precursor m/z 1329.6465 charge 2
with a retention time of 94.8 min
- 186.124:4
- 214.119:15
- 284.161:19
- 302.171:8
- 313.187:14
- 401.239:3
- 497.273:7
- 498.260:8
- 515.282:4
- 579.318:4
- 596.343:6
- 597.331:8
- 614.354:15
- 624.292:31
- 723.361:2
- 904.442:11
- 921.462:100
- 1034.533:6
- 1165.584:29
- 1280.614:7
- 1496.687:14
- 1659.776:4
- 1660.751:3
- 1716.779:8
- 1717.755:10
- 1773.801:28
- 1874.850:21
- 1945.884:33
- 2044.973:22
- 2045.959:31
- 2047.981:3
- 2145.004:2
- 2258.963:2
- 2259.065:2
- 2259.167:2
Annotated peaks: y(8)+ 921.46 | y(18)+ 1945.88 | y(19)+ isotope 2045.96 | y(5)+ 624.29 | y(10)+ 1165.58 | y(16)+ 1773.80 | y(19)+ 2044.97 | y(17)+ 1874.85 | b(3)-H2O+ 284.16 | int. VN 214.12 | b(6)+ 614.35 | int. VNV 313.19 | y(13)+ 1496.69 | y(8)-NH3+ 904.44 | b(6)-NH3+ 597.33 | b(3)+ 302.17 | y(15)+ 1716.78 | b(5)-NH3+ 498.26 | b(5)-H2O+ 497.27 | y(11)+ 1280.61 | b(6)-H2O+ 596.34 | y(9)+ 1034.53 | b(5)+ 515.28 | int. VN-CO 186.12 | b(4)+ 401.24 | y(6)+ 723.36
Candidates: {"TSLVNVVATGGYSEDMIPTVGFNMR": "secure"}
Chemical formula: C115H184N30O38S2; Calculated mass: 2657.2829 Da; Precursor mass error: -1.7 ppm; Share of listed intensity explained: 93%; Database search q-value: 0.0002; Order not fixed by the main ion series: T1-L3, G11-Y12, S13-E14, P18-T19, G21-R25

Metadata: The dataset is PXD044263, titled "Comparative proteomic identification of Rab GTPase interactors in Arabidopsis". Sample from Arabidopsis thaliana. Sample details: strain: Col-0; material: roots; treatment: naphthyl acetic acid; dose: 5 µM; time: 3 days after treatment (17 days growth); medium: 0.3x Murashige and Skoog, 1% sucrose, liquid; extract: anti-GFP co-immunoprecipitation of crosslinked microsomes. Peptides were generated by digestion with trypsin. Instrument = Q Exactive.